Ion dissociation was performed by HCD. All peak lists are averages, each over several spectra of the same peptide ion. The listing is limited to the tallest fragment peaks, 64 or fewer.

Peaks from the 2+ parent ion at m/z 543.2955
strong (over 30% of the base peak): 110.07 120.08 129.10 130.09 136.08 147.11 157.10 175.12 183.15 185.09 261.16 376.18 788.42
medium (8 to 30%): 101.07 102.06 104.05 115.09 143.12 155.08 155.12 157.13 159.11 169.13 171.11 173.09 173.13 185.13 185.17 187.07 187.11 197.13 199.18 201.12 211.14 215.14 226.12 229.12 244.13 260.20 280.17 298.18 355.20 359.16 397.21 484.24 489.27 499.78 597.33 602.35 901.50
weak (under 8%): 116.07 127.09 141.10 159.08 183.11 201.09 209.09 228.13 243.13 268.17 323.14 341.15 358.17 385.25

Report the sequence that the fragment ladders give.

The precursor ion at m/z 543.2955 carries charge 2+, so its neutral mass is 1084.576 Da.

y ladder (C-terminus first), start = water + proton (19.018):
y1 147.11: +128.09 = K
y2 261.16: +114.05 = N
y3 376.18: +115.02 = possibly D
y4 489.27: +113.09 = L/I
y5 602.35: +113.08 = L/I
y(n) 788.42: +186.07 = possibly W, or A + D, or E + G (order not shown)
y(n) 901.50: +113.08 = L/I
From the final y ion to the full peptide (MH+): 184.08 = possibly P + S (order not shown)

The b-ion series, read from the N-terminus, with a start of 1.007 (one proton):
b2 185.09: +184.08 = possibly P + S (order not shown)
b3 298.18: +113.09 = L/I
b4 355.20: +57.02 = G
b5 484.24: +129.04 = E
b6 597.33: +113.09 = L/I

That gives [gap 184.08]LGELL[gap 115.02]NK; these steps do not settle the rest. Read L as L or I.

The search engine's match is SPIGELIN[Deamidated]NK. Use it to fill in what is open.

184.08: SP, 184.085 by calculation
115.02: N[Deamidated], 115.027 by calculation
The peptide's calculated mass is 1084.576 Da.

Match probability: 95%
Labelled peaks: 102.06 = immonium E | 129.10 = y1-H2O | 130.09 = y1-NH3 | 143.12 = internal IG-CO | 147.11 = y1 | 157.10 = a2 | 159.08 = internal GE-CO | 171.11 = internal IG | 183.15 = internal PI-CO | 185.09 = b2 | 187.07 = internal GE | 201.12 = internal IN[Deamidated]-CO | 211.14 = internal PI | 215.14 = internal EL-CO | 229.12 = internal IN[Deamidated] | 243.13 = internal EL | 244.13 = y2-NH3 | 261.16 = y2 | 268.17 = internal PIG | 280.17 = b3-H2O | 298.18 = b3 | 355.20 = b4 | 358.17 = y3-H2O | 359.16 = y3-NH3 | 376.18 = y3 | 397.21 = internal PIGE | 484.24 = b5 | 489.27 = y4 | 499.78 = y9^2+ | 597.33 = b6 | 602.35 = y5 | 788.42 = y7 | 901.50 = y8